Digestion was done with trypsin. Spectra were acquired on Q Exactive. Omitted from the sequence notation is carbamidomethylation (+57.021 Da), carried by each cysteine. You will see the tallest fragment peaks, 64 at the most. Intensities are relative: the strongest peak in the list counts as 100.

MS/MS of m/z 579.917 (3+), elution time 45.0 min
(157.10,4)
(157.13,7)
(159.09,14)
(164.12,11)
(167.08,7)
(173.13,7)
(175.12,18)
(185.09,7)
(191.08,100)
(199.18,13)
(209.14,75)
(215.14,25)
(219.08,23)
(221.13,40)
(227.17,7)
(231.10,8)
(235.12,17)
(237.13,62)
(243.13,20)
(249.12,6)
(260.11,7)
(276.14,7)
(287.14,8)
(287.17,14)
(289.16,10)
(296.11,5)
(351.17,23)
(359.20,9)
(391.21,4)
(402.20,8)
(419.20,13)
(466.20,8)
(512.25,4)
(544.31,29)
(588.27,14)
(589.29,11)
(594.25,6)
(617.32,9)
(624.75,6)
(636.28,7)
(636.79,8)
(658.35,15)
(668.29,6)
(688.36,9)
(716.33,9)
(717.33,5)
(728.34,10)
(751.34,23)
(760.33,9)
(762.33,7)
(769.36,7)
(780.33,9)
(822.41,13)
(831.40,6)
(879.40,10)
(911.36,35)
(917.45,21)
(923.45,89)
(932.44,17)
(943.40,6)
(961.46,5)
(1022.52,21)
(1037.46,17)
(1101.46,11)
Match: M[+15.9949]APSPHGTYWQDGM[+15.9949]K, very high
PTMs: oxidation on M1 and oxidation on M14; Formula: C75H108N20O24S2; Bonds covered: 8 of 14; Measured neutral mass: 1736.729 Da; Stretches of unproven order: M1-A2, P3-S4, P5-H6, G7-T8, G13-K15
Marked peaks:
(157.10,4) unassigned
(157.13,7) unassigned
(159.09,14) immonium W
(164.12,11) unassigned
(167.08,7) unassigned
(173.13,7) unassigned
(175.12,18) unassigned
(185.09,7) unassigned
(191.08,100) a(2)
(199.18,13) unassigned
(209.14,75) unassigned
(215.14,25) unassigned
(219.08,23) b(2)
(221.13,40) unassigned
(227.17,7) unassigned
(231.10,8) unassigned
(235.12,17) unassigned
(237.13,62) unassigned
(243.13,20) unassigned
(249.12,6) unassigned
(260.11,7) unassigned
(276.14,7) unassigned
(287.14,8) unassigned
(287.17,14) y(3)-64
(289.16,10) unassigned
(296.11,5) unassigned
(351.17,23) y(3)
(359.20,9) unassigned
(391.21,4) unassigned
(402.20,8) y(4)-64
(419.20,13) internal PSPH
(466.20,8) y(4)
(512.25,4) unassigned
(544.31,29) unassigned
(588.27,14) unassigned
(589.29,11) unassigned
(594.25,6) y(5)
(617.32,9) unassigned
(624.75,6) unassigned
(636.28,7) unassigned
(636.79,8) unassigned
(658.35,15) unassigned
(668.29,6) y(11)^2
(688.36,9) unassigned
(716.33,9) y(6)-64
(717.33,5) unassigned
(728.34,10) y(13)-64^2
(751.34,23) unassigned
(760.33,9) y(13)^2
(762.33,7) y(6)-18
(769.36,7) unassigned
(780.33,9) y(6)
(822.41,13) unassigned
(831.40,6) unassigned
(879.40,10) unassigned
(911.36,35) unassigned
(917.45,21) unassigned
(923.45,89) unassigned
(932.44,17) unassigned
(943.40,6) y(7)
(961.46,5) unassigned
(1022.52,21) unassigned
(1037.46,17) y(9)-64
(1101.46,11) y(9)